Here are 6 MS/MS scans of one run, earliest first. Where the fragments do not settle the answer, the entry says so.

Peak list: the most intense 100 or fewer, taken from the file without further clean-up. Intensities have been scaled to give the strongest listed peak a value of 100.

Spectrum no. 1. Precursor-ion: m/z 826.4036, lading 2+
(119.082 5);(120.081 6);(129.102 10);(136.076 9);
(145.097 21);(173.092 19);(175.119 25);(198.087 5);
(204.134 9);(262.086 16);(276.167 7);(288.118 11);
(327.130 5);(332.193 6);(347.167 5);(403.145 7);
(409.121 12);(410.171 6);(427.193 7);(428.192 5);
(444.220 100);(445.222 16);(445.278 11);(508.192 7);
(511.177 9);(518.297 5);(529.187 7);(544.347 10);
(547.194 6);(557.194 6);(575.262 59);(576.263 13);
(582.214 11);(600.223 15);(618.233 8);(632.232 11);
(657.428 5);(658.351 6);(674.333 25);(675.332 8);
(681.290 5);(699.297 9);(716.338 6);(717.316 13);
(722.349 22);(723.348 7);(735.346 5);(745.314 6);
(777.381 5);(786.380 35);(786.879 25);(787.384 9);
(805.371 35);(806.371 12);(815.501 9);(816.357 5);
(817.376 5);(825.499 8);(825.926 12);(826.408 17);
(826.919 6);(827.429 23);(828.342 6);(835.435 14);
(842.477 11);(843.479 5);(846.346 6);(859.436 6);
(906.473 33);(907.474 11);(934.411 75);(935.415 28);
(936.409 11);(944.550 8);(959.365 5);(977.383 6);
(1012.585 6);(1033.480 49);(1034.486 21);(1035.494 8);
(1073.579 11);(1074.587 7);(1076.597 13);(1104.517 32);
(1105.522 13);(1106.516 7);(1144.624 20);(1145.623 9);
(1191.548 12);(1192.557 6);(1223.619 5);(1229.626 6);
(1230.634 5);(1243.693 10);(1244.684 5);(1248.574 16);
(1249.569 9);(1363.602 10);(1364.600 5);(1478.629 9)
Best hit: TC[Carbamidomethyl]M[Oxidation]VAEESAIVLQGK, strong, 90%
Backbone bonds with an ion: 11 of 14
Peak assignments:
1144.62,y11
826.41,parent 2+
262.09,b2
409.12,b3
445.28,y4
1073.58,y10
544.35,y5
1243.69,y12
129.10,y1-H2O
1145.62,y11 isotope
204.13,y2
815.50,y8
944.55,y9
508.19,b4
1074.59,y10 isotope
977.38,b9-H2O
332.19,y3
657.43,y6

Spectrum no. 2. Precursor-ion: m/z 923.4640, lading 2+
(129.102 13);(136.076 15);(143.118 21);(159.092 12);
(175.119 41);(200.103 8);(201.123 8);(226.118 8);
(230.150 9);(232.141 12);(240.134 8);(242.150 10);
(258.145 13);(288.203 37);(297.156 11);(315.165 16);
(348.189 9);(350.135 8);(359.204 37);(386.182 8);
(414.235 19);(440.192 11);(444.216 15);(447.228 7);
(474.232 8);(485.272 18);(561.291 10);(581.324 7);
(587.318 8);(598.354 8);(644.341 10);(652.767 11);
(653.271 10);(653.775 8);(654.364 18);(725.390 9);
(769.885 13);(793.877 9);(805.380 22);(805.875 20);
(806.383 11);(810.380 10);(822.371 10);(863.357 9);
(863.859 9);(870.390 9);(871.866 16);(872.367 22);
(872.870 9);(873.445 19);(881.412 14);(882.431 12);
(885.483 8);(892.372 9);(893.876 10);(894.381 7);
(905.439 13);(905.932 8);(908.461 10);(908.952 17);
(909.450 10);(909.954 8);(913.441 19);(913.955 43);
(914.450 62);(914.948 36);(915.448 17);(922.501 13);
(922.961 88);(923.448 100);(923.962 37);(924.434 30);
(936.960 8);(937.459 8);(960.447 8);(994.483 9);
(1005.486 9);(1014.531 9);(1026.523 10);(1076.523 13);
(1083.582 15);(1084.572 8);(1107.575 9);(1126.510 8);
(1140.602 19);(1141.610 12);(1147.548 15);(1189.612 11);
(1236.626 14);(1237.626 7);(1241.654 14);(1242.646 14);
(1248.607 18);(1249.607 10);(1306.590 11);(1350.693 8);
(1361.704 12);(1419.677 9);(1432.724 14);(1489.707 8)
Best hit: QAWAM[Oxidation]TGPITQGLDPSR via the M+1 peak, strong, 90%
Backbone bonds with an ion: 11 of 16
Peak assignments:
922.96,parent 2+
914.45,parent-NH3 2+
913.96,parent-H2O 2+
175.12,y1
359.20,y3
914.95,parent-NH3 2+ isotope
1140.60,y11
873.45,y8
915.45,parent-NH3 2+ 2nd isotope
1083.58,y10
1241.65,y12
1141.61,y11 isotope
159.09,immonium W
440.19,b4-NH3
644.34,y6
908.46,b9-CH4SO
200.10,b2
587.32,y5
474.23,y4
386.18,b3

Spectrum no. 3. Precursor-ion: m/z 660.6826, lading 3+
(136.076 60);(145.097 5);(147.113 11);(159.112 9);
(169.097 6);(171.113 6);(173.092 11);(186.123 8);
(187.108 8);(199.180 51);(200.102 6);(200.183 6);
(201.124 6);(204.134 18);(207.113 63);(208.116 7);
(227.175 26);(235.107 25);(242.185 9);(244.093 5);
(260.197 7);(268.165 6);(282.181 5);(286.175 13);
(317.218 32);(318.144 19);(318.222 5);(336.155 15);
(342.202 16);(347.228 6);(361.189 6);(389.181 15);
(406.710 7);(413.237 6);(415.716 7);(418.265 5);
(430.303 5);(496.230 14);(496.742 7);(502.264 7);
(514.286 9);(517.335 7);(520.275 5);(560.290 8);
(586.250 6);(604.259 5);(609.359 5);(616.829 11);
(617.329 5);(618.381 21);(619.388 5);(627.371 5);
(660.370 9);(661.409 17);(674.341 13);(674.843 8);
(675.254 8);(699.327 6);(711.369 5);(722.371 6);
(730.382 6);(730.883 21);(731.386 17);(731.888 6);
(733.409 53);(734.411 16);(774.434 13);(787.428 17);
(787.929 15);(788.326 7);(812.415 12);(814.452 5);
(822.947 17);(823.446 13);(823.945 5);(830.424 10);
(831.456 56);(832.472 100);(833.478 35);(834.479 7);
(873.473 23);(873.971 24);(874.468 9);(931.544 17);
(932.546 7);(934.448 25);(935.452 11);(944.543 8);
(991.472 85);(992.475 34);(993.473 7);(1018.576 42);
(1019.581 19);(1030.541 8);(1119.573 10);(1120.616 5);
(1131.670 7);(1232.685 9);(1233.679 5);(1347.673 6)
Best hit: AYTALLDLKPGDEFEIK[Carbamidomethyl], moderate, 70%
Peak assignments:
991.47,y8
207.11,a2
136.08,immonium Y
992.48,y8 isotope
317.22,y2
235.11,b2
873.97,y15 2+ isotope
873.47,y15 2+
730.88,y12 2+
318.14,b3-H2O
204.13,y1
822.95,y14 2+
787.43,y13 2+
731.39,y12 2+ isotope
342.20,internal LLD
389.18,b4-H2O
336.16,b3
787.93,y13 2+ isotope
823.45,y14 2+ isotope
674.34,y11 2+
286.18,internal TAL
616.83,y10 2+
1119.57,y9
874.47,y15 2+ 2nd isotope
159.11,y2 2+
674.84,y11 2+ isotope
186.12,y1-H2O
560.29,y9 2+
187.11,y1-NH3
502.26,b5-H2O
993.47,y8 2nd isotope
208.12,a2 isotope
1347.67,y11
413.24,internal ALLD
730.38,b7-H2O
722.37,y5
268.17,internal TAL-H2O
731.89,y12 2+ 2nd isotope
617.33,y10 2+ isotope
318.22,y2 isotope
823.95,y14 2+ 2nd isotope
520.28,b5

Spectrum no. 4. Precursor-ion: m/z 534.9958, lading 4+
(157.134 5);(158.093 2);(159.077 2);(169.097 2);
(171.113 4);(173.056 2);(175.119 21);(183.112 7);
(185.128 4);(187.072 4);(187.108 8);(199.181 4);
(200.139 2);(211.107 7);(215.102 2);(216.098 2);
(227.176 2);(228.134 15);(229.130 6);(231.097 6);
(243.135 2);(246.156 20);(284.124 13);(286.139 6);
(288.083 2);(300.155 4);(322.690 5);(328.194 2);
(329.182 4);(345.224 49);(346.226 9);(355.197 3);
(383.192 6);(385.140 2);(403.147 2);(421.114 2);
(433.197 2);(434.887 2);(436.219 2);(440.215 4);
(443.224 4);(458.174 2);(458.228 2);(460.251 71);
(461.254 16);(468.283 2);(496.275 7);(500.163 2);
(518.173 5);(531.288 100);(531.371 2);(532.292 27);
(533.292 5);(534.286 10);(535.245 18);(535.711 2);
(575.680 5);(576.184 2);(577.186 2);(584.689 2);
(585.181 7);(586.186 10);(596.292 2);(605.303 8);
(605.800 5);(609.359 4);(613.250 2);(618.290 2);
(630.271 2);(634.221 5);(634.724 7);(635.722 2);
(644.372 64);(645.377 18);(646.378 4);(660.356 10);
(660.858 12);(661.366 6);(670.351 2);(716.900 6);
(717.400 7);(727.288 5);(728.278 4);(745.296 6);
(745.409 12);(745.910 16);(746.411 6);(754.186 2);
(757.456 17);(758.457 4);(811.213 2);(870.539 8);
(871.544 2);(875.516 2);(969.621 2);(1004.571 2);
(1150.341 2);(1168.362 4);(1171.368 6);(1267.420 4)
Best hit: LNTEGDDSPADVLILADVAR and an iron(III) ion in place of three protons (+52.911 Da), position not fixed by the fragments, strong, 90%
Peak assignments:
531.29,y5
460.25,y4
644.37,y6
345.22,y3
532.29,y5 isotope
175.12,y1
246.16,y2
645.38,y6 isotope
757.46,y7
461.25,y4 isotope
228.13,b2
346.23,y3 isotope
870.54,y8
187.11,internal DV-CO
211.11,b2-NH3
286.14,internal ADV
745.30,b7
229.13,y2-NH3
231.10,internal TE
157.13,internal LA-CO
322.69,y6 2+
727.29,b7-H2O
533.29,y5 2nd isotope
329.18,b3
199.18,internal LI-CO
185.13,internal LA
1168.36,b11
1267.42,b12
440.22,b4-H2O
171.11,internal VA
646.38,y6 2nd isotope
758.46,y7 isotope
728.28,b7-NH3
443.22,y4-NH3
300.16,internal LAD
187.07,internal EG
215.10,internal DV
158.09,y1-NH3
871.54,y8 isotope
169.10,internal PA
227.18,internal LI
613.25,b6-NH3
288.08,internal GDD
216.10,internal NT
159.08,internal EG-CO
173.06,internal GD
200.14,a2
630.27,b6
458.23,b4
1150.34,b11-H2O
403.15,internal TEGD

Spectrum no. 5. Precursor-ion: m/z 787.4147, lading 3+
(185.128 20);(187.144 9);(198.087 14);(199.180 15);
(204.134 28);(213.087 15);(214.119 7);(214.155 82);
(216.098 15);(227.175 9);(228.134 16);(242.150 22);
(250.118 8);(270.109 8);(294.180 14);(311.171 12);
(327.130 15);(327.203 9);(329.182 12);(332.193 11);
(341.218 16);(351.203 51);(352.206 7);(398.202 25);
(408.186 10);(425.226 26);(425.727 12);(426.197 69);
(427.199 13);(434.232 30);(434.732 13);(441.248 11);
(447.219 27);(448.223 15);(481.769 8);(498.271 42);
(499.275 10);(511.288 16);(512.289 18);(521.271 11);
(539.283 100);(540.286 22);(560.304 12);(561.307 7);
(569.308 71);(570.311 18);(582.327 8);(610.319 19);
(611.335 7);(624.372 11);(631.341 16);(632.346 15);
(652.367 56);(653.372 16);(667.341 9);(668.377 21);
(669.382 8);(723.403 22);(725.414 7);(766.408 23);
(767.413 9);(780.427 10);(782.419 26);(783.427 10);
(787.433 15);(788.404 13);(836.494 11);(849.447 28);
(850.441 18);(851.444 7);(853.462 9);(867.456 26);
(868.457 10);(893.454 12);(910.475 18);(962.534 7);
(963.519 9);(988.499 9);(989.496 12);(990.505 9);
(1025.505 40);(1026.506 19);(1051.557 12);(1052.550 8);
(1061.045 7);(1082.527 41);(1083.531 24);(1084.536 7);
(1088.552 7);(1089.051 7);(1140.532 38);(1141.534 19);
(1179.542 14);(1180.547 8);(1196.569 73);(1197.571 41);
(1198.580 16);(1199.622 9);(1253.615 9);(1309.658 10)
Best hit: none found

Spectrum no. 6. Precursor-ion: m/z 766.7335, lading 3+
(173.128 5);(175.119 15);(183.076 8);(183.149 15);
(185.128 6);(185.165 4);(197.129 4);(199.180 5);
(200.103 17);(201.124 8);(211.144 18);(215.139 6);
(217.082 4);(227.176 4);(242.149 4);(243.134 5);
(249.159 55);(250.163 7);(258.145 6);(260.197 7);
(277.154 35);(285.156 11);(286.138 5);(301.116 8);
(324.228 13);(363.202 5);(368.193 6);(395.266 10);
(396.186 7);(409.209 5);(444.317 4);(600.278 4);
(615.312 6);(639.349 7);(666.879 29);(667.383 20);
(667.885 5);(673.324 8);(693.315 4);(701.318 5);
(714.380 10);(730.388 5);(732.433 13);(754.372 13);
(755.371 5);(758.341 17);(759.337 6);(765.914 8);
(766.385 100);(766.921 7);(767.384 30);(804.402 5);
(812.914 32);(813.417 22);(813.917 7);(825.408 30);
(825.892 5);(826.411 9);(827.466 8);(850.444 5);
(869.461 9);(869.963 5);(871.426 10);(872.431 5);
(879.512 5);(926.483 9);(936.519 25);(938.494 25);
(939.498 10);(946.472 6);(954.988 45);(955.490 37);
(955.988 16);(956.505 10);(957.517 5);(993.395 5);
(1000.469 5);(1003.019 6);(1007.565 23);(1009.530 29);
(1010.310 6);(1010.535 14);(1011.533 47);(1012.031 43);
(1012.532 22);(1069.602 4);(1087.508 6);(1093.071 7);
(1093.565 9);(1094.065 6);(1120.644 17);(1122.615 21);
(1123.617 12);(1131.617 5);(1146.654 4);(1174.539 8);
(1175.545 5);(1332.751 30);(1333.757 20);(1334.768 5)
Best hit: LYIGNLPQTFDEQELAALIK with a sodium ion in place of a proton (+21.982 Da); the site is not settled, strong, 90%
Peak assignments:
249.16,a2
1011.53,y18 2+
954.99,y17 2+
1012.03,y18 2+ isotope
955.49,y17 2+ isotope
277.15,b2
812.91,y14 2+
813.42,y14 2+ isotope
1012.53,y18 2+ 2nd isotope
955.99,y17 2+ 2nd isotope
285.16,internal IGN
926.48,y16 2+
869.46,y15 2+
1093.57,y19 2+ isotope
1093.07,y19 2+
813.92,y14 2+ 2nd isotope
260.20,y2
250.16,a2 isotope
1094.07,y19 2+ 2nd isotope
946.47,y17-NH3 2+
1003.02,y18-NH3 2+
869.96,y15 2+ isotope
804.40,y14-NH3 2+
444.32,y4

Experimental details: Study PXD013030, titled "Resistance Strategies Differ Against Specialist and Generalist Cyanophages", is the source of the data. Recorded for this sample: organism: Synechococcus; treatment: cyanophage infection. The peptides come from proteins digested with trypsin. Run on Q Exactive, fragmented with HCD.